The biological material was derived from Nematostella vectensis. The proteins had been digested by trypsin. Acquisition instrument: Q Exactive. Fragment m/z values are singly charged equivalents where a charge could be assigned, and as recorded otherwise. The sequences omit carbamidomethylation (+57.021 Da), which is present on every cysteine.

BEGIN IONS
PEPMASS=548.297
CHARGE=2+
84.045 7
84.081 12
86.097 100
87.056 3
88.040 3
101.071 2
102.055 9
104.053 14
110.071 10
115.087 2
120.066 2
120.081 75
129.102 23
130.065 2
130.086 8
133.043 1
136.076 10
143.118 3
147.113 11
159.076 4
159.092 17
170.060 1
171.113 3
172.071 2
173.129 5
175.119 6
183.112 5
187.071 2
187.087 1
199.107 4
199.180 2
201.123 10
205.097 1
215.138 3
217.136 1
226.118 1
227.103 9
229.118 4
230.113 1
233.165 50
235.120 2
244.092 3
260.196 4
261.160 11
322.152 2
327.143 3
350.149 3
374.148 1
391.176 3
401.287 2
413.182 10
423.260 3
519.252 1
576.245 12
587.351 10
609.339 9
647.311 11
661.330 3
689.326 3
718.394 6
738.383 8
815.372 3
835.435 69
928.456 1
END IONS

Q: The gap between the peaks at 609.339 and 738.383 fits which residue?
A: The step is 129.044; glutamate (E) has residue mass 129.043 and matches it.

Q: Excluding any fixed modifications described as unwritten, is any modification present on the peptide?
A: Modifications to report: none.

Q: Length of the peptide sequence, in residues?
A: Peptide length = 8 residues.

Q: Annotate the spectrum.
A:
ion	m/z
y1	147.113
y2	260.196
y3	423.260
y4	609.339
y5	738.383
y6	835.435
b2	261.160
y1-H2O	129.102
y1-NH3	130.086
a2	233.165
internal PE-CO	199.107
internal PE	227.103
internal WY-CO	322.152
internal WY	350.149
internal PEW	413.182
internal PEWY	576.245
internal PEWYI	689.326
Imm-E-H2O	84.045
Imm-K-NH3	84.081
Imm-L/I	86.097
Imm-E	102.055
Imm-F	120.081
Imm-Y	136.076
Imm-W	159.092

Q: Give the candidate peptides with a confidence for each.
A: FLPEWYIK (confident)

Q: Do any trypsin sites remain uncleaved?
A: None were missed.

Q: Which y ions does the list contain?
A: y1, y2, y3, y4, y5 and y6.